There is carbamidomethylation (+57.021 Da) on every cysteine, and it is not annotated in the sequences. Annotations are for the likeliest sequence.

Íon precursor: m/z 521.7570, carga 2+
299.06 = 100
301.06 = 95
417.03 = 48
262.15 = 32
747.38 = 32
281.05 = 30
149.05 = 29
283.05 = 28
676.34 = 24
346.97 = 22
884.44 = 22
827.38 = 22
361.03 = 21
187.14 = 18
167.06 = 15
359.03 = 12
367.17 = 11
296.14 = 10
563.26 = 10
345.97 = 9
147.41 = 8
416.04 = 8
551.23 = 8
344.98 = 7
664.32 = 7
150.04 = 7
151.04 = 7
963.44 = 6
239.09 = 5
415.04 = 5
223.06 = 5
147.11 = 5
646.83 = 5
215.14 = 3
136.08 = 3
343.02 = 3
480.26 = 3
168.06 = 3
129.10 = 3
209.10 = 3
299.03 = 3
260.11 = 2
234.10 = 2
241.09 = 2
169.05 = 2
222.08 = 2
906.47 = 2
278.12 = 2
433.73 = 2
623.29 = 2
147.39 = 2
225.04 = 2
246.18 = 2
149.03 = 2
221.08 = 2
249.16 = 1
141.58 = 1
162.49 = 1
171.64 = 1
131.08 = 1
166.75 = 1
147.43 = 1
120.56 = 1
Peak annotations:
262.15	y2
563.26	y4
676.34	y5
747.38	y6
884.44	y7
296.14	b3
367.17	b4
480.26	b5
278.12	b3-H2O
131.08	a2
Peptide candidates:
#1 GTHALWDSR 99%
Modifications: none; Elemental formula: C45H67N15O14; Calculated mass: 1041.4992 Da; Error: +0.2 ppm; Share of listed intensity explained: 20%; Cleavages seen: 5 of 8; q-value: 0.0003; Protein: 1,4-alpha-glucan branching enzyme (LOC113508887, A0A7E5X3P3); Position in protein: 302-310; Measured neutral mass: 1041.499 Da

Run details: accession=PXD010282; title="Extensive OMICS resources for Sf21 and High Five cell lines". Species in the dataset: Spodoptera frugiperda and Trichoplusia ni. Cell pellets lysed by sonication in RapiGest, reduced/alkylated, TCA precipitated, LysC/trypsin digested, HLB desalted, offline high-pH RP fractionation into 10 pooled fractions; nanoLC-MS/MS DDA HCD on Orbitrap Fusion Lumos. Sample conditions: strain: High Five; material: cells; extract: tryptic peptides, high pH reversed-phase prefractionated; method: MaxQuant Andromeda peak list, HCD FTMS. Proteins were subjected to digestion with trypsin. Multiply charged fragments may be listed at their singly charged m/z, since the data were charge-deconvoluted.